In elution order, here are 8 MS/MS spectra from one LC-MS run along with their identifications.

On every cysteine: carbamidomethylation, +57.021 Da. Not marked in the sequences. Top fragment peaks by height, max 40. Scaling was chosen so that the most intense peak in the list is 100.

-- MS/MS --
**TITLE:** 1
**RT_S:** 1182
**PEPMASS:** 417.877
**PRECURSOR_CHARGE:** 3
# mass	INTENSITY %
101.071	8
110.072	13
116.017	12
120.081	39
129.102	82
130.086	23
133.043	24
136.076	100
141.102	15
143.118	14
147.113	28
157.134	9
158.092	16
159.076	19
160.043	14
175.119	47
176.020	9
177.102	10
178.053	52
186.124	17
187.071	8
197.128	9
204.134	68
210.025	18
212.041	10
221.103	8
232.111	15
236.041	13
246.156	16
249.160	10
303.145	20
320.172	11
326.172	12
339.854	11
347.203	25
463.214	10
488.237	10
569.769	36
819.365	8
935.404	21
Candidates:
* IYRPVCGSDGK (very high, 99%)
Neutral mass: 1250.609 Da
Residues whose order the peaks leave open: P4-C6, G7-D9
What each peak is: y1-H2O at 129.102, y1-NH3 at 130.086, immonium C(cam) at 133.043, immonium Y at 136.076, y1 at 147.113, y2-H2O at 186.124, y2 at 204.134, y5++ at 232.111, a2 at 249.160, y5 at 463.214, y9++ at 488.237, y10++ at 569.769, y8 at 819.365

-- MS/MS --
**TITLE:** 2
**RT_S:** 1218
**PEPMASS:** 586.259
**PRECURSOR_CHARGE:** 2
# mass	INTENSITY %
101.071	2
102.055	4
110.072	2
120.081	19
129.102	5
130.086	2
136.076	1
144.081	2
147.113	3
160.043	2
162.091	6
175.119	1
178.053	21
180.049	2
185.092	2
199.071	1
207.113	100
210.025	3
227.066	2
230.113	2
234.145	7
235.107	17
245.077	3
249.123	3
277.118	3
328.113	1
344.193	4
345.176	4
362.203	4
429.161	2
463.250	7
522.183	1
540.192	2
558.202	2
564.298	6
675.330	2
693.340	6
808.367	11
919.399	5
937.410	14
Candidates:
* SFEDETTQSK (very high, 99%)
Neutral mass: 1170.503 Da
Residues whose order the peaks leave open: S1-F2
What each peak is: immonium Q at 101.071, immonium E at 102.055, immonium F at 120.081, y1-H2O at 129.102, y1-NH3 at 130.086, y1 at 147.113, a2 at 207.113, internal ED-H2O at 227.066, internal TQ at 230.113, y2 at 234.145, b2 at 235.107, internal ED at 245.077, internal FE-CO at 249.123, internal FE at 277.118, y3-H2O at 344.193, y3-NH3 at 345.176, y3 at 362.203, y4 at 463.250, y5 at 564.298, y6-H2O at 675.330, y6 at 693.340, y7 at 808.367, y8-H2O at 919.399, y8 at 937.410

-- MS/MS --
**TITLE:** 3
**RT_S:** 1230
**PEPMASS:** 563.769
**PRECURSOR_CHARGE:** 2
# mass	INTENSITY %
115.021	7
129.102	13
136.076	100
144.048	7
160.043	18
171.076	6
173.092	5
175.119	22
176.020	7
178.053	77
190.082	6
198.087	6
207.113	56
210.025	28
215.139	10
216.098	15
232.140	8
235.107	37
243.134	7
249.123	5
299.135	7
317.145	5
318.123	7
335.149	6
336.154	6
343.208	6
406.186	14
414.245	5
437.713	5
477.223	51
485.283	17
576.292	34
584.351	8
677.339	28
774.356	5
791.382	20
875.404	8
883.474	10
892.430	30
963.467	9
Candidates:
* YATNTVAACR (very high, 99%)
Neutral mass: 1125.523 Da
Residues whose order the peaks leave open: none
What each peak is: immonium Y at 136.076, internal AT at 173.092, y1 at 175.119, internal TN-H2O at 198.087, a2 at 207.113, internal TN at 216.098, b2 at 235.107, internal TNT-H2O at 299.135, internal TNT at 317.145, y2-NH3 at 318.123, y2 at 335.149, b3 at 336.154, y3 at 406.186, y8-H2O++ at 437.713, y4 at 477.223, y5 at 576.292, y6 at 677.339, y7-NH3 at 774.356, y7 at 791.382, y8-NH3 at 875.404, y8 at 892.430, y9 at 963.467

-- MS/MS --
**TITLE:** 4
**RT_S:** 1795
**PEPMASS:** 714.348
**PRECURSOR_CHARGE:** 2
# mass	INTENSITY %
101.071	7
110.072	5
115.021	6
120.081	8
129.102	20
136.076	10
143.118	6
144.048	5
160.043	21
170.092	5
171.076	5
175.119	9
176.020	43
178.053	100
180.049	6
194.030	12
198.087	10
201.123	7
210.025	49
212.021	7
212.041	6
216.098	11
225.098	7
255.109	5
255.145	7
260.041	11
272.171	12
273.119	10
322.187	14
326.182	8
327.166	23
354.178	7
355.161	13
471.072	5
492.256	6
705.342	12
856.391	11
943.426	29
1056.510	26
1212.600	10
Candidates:
* QSGVLSSNYGYPR (very high, 99%)
Neutral mass: 1426.681 Da
Residues whose order the peaks leave open: Q1-S2, S7-Y9, G10-Y11
What each peak is: a1 at 101.071, immonium Y at 136.076, y1 at 175.119, b2-H2O at 198.087, b2 at 216.098, b3-H2O at 255.109, y2-NH3 at 255.145, y2 at 272.171, b3 at 273.119, b4-H2O at 354.178, b4-NH3 at 355.161, y4 at 492.256, precursor-H2O++ at 705.342, y7 at 856.391, y8 at 943.426, y9 at 1056.510, y11 at 1212.600

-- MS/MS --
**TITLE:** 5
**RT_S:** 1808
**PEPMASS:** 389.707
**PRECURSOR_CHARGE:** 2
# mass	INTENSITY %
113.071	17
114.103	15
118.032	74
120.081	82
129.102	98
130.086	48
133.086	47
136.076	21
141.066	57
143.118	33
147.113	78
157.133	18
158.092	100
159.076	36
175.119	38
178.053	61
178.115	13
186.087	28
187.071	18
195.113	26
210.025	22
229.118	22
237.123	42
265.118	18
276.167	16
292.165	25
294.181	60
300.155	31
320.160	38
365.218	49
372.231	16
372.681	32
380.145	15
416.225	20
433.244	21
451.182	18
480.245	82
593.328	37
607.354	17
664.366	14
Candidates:
* NALDAFK (very high, 99%)
Neutral mass: 777.399 Da
Residues whose order the peaks leave open: none
What each peak is: immonium F at 120.081, y1-H2O at 129.102, y1-NH3 at 130.086, y1 at 147.113, a2 at 158.092, b2 at 186.087, y2 at 294.181, internal ALD at 300.155, y3 at 365.218, y4 at 480.245, y5 at 593.328, y6 at 664.366

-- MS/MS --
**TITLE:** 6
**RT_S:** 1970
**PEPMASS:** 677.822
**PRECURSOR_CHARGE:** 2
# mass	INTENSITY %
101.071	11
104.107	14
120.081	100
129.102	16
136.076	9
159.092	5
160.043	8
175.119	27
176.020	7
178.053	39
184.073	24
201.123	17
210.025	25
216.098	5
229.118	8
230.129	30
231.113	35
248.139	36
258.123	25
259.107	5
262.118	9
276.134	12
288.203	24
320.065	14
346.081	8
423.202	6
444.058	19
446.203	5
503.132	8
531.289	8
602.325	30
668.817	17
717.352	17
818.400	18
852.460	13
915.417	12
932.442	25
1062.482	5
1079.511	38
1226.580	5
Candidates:
* QFFNTDANEIR (very high, 99%)
Neutral mass: 1353.629 Da
Residues whose order the peaks leave open: N8-E9
What each peak is: a1 at 101.071, immonium F at 120.081, y1 at 175.119, internal NT at 216.098, a2 at 248.139, b2-H2O at 258.123, b2-NH3 at 259.107, internal FN at 262.118, b2 at 276.134, y2 at 288.203, b3 at 423.202, y4 at 531.289, y5 at 602.325, precursor-H2O++ at 668.817, y6 at 717.352, y7 at 818.400, y8-NH3 at 915.417, y8 at 932.442, y9-NH3 at 1062.482, y9 at 1079.511, y10 at 1226.580

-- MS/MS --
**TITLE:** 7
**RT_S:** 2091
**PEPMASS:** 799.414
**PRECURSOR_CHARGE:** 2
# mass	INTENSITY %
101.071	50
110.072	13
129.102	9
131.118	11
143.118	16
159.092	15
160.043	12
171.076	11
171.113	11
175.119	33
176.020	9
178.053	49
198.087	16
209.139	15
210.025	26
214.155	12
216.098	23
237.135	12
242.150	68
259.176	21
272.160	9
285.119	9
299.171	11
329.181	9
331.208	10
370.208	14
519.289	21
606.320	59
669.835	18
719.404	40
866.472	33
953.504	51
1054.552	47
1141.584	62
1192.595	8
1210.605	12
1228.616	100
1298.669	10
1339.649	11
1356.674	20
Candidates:
* AGIQSSTSFLSSTGVR (very high, 99%)
Neutral mass: 1596.813 Da
Residues whose order the peaks leave open: A1-I3, S12-T13, G14-V15
What each peak is: a2 at 101.071, internal GI-CO at 143.118, internal GI at 171.113, y1 at 175.119, internal QS-H2O at 198.087, a3 at 214.155, internal QS at 216.098, b3 at 242.150, internal GIQ at 299.171, internal IQS at 329.181, y3 at 331.208, b4 at 370.208, y5 at 519.289, y6 at 606.320, y13-H2O++ at 669.835, y7 at 719.404, y8 at 866.472, y9 at 953.504, y10 at 1054.552, y11 at 1141.584, y12-H2O at 1210.605, y12 at 1228.616, y13-NH3 at 1339.649, y13 at 1356.674

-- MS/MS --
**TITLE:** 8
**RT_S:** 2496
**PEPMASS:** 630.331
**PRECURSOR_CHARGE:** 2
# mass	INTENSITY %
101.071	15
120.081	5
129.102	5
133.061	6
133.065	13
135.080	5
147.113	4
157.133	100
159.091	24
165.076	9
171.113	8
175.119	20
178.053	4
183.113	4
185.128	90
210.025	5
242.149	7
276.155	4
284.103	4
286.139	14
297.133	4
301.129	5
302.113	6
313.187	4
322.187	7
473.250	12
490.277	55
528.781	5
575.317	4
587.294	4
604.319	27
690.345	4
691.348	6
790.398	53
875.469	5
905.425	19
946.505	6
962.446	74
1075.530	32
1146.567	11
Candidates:
* LALGDWNPAFR (very high, 99%)
Neutral mass: 1258.647 Da
Residues whose order the peaks leave open: P8-A9
What each peak is: immonium F at 120.081, a2 at 157.133, immonium W at 159.091, internal LG at 171.113, y1 at 175.119, b2 at 185.128, internal ALG at 242.149, internal LGD at 286.139, internal WN at 301.129, internal DW at 302.113, y2 at 322.187, y4-NH3 at 473.250, y4 at 490.277, y5-NH3 at 587.294, y5 at 604.319, y6 at 790.398, y7 at 905.425, y8 at 962.446, y9 at 1075.530, y10 at 1146.567

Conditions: Taxon: Macrostomum lignano. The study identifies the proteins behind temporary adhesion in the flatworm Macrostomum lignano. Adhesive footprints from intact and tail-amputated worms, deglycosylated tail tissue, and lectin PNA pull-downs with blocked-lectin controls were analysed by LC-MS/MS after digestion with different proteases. The digesting enzyme was trypsin. Fragmentation was carried out by HCD, with Q Exactive as the instrument.